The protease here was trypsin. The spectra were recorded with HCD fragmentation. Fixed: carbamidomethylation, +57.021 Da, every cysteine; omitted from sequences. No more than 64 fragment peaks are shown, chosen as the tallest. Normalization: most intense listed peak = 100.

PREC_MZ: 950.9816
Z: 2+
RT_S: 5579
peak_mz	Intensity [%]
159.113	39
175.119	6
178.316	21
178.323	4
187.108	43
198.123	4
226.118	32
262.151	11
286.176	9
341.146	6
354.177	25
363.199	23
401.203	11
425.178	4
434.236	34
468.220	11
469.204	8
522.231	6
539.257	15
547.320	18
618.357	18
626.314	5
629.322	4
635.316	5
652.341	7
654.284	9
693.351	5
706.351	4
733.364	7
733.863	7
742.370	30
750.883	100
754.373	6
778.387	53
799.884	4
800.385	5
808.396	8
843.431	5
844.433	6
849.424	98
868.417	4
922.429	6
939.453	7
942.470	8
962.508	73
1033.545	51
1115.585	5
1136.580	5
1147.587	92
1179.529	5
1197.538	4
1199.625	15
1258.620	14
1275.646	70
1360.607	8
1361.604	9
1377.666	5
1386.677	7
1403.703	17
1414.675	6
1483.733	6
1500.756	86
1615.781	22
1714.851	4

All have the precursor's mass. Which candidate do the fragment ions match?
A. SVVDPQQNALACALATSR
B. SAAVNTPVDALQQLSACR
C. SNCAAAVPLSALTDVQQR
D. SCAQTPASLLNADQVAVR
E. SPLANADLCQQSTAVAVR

(A)
Matching b and y ions: 25 for A, 1 for B, 1 for C, 1 for D and 1 for E.

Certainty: 0.99
Peaks accounted for: 159.113: a2, 175.119: y1, 187.108: b2, 198.123: int. PQ-CO, 226.118: int. PQ, 262.151: y2, 286.176: b3, 341.146: int. DPQ, 354.177: int. PQQ, 363.199: y3, 401.203: b4, 434.236: y4, 468.220: int. PQQN, 469.204: int. DPQQ, 539.257: int. PQQNA, 547.320: y5, 618.357: y6, 626.314: b6, 629.322: y12-H2O^2, 652.341: int. PQQNAL, 693.351: y13-H2O^2, 742.370: y14-NH3^2, 750.883: y14^2, 754.373: b7, 778.387: y7, 799.884: y15-NH3^2, 800.385: y15-NH3^2+i, 808.396: y15^2, 849.424: y8, 868.417: b8, 922.429: b9-NH3, 939.453: b9, 942.470: precursor-NH3^2, 962.508: y9, 1033.545: y10, 1147.587: y11, 1258.620: y12-NH3, 1275.646: y12, 1386.677: y13-NH3, 1403.703: y13, 1483.733: y14-NH3, 1500.756: y14, 1615.781: y15, 1714.851: y16